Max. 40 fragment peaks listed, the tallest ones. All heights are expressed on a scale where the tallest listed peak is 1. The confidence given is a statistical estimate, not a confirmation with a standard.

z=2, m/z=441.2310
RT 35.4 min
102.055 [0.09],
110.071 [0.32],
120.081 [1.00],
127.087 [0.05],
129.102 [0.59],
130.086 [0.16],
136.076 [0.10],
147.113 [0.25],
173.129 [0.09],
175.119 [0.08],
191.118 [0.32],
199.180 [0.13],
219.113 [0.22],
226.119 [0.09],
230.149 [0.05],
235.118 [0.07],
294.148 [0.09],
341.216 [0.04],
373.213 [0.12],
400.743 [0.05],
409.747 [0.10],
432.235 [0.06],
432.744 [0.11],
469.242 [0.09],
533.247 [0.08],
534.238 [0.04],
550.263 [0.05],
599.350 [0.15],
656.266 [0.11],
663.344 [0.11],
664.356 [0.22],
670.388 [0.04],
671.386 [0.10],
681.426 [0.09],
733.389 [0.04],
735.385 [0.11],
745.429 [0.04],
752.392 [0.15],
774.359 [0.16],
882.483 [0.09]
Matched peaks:
- 147.11: y1
- 294.15: y2
- 550.26: y4
- 663.34: y5
- 219.11: b2
- 129.10: y1-H2O
- 130.09: y1-NH3
- 230.15: y2-CH4SO
- 599.35: y5-CH4SO
- 670.39: y6-CH4SO
- 191.12: a2
- 120.08: F immonium
Assignment: FAIQQM[Oxidation]K (near certain, 99%)
Modified residues: oxidation on M6 | Chemical formula: C39H64N10O11S | Monoisotopic mass: 880.4477 Da | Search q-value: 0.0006 | From protein: Proline dehydrogenase 1, mitochondrial (slgA, Q04499) | Residues: 580-586 | Residues whose order the peaks leave open: F1-A2

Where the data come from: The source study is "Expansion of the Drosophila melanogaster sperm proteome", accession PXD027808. This one is from Drosophila melanogaster. Conditions of this sample: strain: w1118; material: sperm from seminal vesicles; time: 7 days old; medium: cornmeal medium. Digestion protease: trypsin. Tandem mass spectra were obtained on Q Exactive.